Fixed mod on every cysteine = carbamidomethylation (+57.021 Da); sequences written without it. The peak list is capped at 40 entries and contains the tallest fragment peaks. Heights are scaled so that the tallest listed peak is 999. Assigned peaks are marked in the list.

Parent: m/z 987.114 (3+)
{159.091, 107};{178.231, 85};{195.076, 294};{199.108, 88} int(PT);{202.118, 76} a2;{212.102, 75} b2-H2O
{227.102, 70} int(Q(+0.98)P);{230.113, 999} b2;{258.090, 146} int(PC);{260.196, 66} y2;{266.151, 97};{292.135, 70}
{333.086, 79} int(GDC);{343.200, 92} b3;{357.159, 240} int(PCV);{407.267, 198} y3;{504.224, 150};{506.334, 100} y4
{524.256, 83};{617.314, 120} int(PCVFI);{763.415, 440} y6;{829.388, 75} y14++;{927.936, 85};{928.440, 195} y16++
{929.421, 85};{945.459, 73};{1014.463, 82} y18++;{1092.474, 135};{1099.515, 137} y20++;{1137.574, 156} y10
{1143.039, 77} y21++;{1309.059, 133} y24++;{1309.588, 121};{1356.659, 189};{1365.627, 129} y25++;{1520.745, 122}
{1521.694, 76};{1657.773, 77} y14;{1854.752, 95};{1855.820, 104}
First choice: TQLGDCSGIGDPTHYGYSTGQ(+0.98)PCVFIK (75%)
Observed mass: 2958.320 Da

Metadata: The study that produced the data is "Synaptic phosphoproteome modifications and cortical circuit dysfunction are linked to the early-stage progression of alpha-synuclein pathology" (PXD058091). organism=Mus musculus. Digestion of the proteins employed trypsin. Spectra were recorded on Orbitrap Fusion Lumos using HCD fragmentation.